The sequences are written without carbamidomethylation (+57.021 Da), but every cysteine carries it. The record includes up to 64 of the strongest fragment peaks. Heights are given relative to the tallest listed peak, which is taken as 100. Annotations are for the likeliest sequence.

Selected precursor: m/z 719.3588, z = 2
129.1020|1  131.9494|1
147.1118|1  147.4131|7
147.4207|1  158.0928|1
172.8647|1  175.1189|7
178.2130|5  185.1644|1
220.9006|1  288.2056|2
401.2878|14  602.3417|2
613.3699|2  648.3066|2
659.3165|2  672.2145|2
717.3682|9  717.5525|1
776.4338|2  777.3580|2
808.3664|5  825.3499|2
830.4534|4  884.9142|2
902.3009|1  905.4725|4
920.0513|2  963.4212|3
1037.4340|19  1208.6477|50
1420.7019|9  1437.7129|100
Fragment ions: [(158.0928, "y1-17"), (175.1189, "y1"), (288.2056, "y2"), (401.2878, "y3"), (613.3699, "y5"), (776.4338, "y6"), (825.3499, "b6"), (905.4725, "y7"), (1037.4340, "b8"), (1208.6477, "y9"), (1437.7129, "prec")]
Candidate peptides:
#1 NDFREYPDILR (99%)
Modifications: none; Formula: C64H96N18O20; Calculated monoisotopic mass: 1436.7048 Da; Precursor mass error: -1.2 ppm; Share of listed intensity explained: 76%; Stretches of unproven order: N1-D2, F3-R4, P7-D8

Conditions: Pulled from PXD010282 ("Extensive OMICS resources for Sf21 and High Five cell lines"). The study covers Spodoptera frugiperda and Trichoplusia ni. Recorded for this sample: strain: High Five; material: cells; extract: tryptic peptides, high pH reversed-phase prefractionated; method: MaxQuant Andromeda peak list, HCD FTMS. The digesting enzyme was trypsin. The software merged each recognised isotope cluster into one peak at charge 1.